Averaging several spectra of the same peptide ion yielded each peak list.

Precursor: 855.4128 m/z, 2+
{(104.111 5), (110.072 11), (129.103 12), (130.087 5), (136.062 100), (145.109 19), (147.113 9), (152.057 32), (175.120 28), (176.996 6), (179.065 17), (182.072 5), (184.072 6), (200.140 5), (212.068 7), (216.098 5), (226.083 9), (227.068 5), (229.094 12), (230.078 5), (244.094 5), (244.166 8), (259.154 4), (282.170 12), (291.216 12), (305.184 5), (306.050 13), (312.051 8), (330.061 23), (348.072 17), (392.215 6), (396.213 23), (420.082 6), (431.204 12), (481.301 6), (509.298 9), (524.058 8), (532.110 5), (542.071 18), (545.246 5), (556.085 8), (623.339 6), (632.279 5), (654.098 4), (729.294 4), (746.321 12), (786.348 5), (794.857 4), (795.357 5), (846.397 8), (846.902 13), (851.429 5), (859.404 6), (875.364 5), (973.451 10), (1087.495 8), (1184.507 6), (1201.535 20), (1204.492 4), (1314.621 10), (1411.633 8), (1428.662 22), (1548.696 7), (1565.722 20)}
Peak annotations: 175.120 -> y1 +R, 632.279 -> y5, 746.321 -> y6 +N, 859.404 -> y7 +I, 973.451 -> y8 +N, 1087.495 -> y9 +N, 1201.535 -> y10 +N, 1314.621 -> y11 +I, 1428.662 -> y12 +N, 282.170 -> b1 +(+144.10)-H, 396.213 -> b2 +N, 509.298 -> b3 +I, 623.339 -> b4 +N, 851.429 -> b6 +NN, 729.294 -> y6-NH3, 1184.507 -> y10-NH3, 1411.633 -> y12-NH3, 481.301 -> a3, 846.902 -> p-NH3(2+), 110.072 -> immonium H, 145.109 -> cleaved tag
Suggested sequence: (+144.10)-HNINNNINNNNDR
Match confidence: 0.99
Mods: an iTRAQ 4-plex tag on the N-terminus
Molecular formula: C64[13C]3H108N27[15N]O25
Bonds covered: 9 of 12

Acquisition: Derived from Plasmodium falciparum. Dissociation method: HCD.